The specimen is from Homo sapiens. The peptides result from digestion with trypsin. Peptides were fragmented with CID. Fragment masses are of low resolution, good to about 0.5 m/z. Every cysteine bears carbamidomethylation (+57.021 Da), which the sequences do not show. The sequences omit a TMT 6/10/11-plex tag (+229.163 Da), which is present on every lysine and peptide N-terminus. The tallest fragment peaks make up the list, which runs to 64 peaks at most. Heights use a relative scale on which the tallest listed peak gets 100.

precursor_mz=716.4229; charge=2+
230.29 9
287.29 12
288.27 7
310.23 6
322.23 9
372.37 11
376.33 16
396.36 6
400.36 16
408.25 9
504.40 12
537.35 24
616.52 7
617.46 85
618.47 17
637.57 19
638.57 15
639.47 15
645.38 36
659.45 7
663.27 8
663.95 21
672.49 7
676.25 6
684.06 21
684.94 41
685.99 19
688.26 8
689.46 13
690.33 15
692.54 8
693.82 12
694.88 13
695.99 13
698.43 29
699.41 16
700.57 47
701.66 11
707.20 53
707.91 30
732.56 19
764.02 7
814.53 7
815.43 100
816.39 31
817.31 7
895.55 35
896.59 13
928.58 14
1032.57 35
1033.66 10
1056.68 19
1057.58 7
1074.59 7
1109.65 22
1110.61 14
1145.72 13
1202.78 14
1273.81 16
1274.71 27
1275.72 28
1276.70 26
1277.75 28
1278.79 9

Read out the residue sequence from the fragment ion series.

With a charge of 2+, the precursor at m/z 716.4229 amounts to 1430.831 Da as a neutral molecule.

y ions, from the C-terminus, starting at water plus a proton (19.018):
y1 376.33: +357.31 = K(+229.16)
y2 504.40: +128.07 = Q
y3 617.46: +113.06 = L/I
y4 732.56: +115.10 = D
y5 895.55: +162.99 = Y
y6 1032.57: +137.02 = H
y7 1145.72: +113.15 = L/I
From the end of the y ladder to the whole peptide (MH+): 286.12 = G with the terminal +229.16

b ions: N-terminus first, starting mass one proton (1.007):
b1 287.29: +286.28 = G with the terminal +229.16
b2 400.36: +113.07 = L/I
b3 537.35: +136.99 = H
b4 700.57: +163.22 = Y
b5 815.43: +114.86 = D
b6 928.58: +113.15 = L/I
b7 1056.68: +128.10 = Q
End of the b ladder to MH+ - H2O: 357.15 = K(+229.16)

Spectrum assigned to GLHYDIQK (calc. 1430.829 Da). Caveat: nothing in these steps tells L from I.

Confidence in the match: 99%
Marked peaks:
ion	m/z
b1	287.29
a2	372.37
y1	376.33
b2	400.36
b5++	408.25
y2	504.40
b3	537.35
y3	617.46
y3 M+1	618.47
a4	672.49
b4	700.57
b4 M+1	701.66
p-H2O++	707.20
y4	732.56
b5	815.43
b5 M+1	816.39
y5	895.55
y5 M+1	896.59
b6	928.58
y6	1032.57
y6 M+1	1033.66
b7	1056.68
b7 M+1	1057.58
y7	1145.72